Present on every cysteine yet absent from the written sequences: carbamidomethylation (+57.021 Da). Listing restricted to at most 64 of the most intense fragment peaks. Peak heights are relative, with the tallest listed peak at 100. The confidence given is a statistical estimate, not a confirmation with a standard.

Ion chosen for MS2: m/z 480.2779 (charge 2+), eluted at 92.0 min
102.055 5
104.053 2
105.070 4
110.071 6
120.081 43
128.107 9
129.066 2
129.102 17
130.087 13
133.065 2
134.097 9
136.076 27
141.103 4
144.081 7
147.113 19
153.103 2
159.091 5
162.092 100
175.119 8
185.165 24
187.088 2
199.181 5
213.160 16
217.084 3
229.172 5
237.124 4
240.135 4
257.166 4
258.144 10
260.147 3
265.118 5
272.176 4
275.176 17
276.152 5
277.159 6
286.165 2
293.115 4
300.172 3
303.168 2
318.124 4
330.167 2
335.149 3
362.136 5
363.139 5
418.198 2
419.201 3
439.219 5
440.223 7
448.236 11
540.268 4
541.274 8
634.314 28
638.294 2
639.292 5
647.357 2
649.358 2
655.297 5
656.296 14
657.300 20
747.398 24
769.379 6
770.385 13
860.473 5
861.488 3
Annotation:
y1 +R 175.119
y2 +C 335.149
y3 +L 448.236
y4 +W 634.314
y5 +I 747.398
y6 +L 860.473
b2 +VL 213.160
y2-NH3 318.124
a2 185.165
imm(W) 159.091
Shortlist:
1) VLIWLCR | high, 99%
Chemical formula: C45H74N12O9S; Monoisotopic mass: 958.5422 Da; Precursor error: -1.0 ppm; Matched intensity: 21%; Cleavages seen: 6 of 6; Neutral mass: 958.541 Da; Residues the ladder does not order: none

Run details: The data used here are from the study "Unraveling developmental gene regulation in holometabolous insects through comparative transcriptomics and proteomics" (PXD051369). Taxon: Bombyx mori. Conditions of this sample: material: whole animal; time: pupa, day 3 post-pupation; stage: pupa. The digesting enzyme was trypsin. Which instrument and fragmentation? Orbitrap Exploris 480 and HCD.